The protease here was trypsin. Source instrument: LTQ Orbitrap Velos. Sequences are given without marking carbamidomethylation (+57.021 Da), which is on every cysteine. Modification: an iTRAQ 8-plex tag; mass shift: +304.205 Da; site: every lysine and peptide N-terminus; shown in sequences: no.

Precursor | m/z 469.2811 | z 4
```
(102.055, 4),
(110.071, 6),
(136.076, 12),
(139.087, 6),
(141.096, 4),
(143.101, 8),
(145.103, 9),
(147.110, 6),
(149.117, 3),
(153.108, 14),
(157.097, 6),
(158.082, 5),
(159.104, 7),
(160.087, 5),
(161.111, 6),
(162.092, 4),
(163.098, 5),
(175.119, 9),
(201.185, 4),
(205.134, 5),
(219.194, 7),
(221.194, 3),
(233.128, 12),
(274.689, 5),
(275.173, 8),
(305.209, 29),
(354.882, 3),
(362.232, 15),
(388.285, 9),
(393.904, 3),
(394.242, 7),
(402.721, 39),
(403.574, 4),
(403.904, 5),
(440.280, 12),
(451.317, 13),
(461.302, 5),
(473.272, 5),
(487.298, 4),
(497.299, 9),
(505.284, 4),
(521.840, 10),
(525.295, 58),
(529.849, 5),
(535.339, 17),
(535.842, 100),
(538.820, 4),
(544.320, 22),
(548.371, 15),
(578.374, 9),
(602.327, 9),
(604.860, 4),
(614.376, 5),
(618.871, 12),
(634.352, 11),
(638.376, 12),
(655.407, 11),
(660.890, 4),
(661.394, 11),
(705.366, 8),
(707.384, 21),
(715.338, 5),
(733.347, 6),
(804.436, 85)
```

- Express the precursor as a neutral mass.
  The m/z less the proton mass (1.00728), all multiplied by 4, is 1873.095 Da.

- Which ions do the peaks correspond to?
  y1 +R = 175.119, y4 +NVV = 487.298, y5 +G = 544.320, y6 +Y = 707.384, y7 +P = 804.436, y7++ = 402.721, y8++ +K = 618.871, b1 +G = 362.232, b2 +Y = 525.295, b3 +L = 638.376, b4++ +K = 535.842, a2 = 497.299, imm(Y) = 136.076

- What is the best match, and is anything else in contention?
  GYLKPYGNVVR (near certain)

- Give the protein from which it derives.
  Elongation factor 1-gamma (PHATRDRAFT_26176, B7FUD3), residues 171 to 181.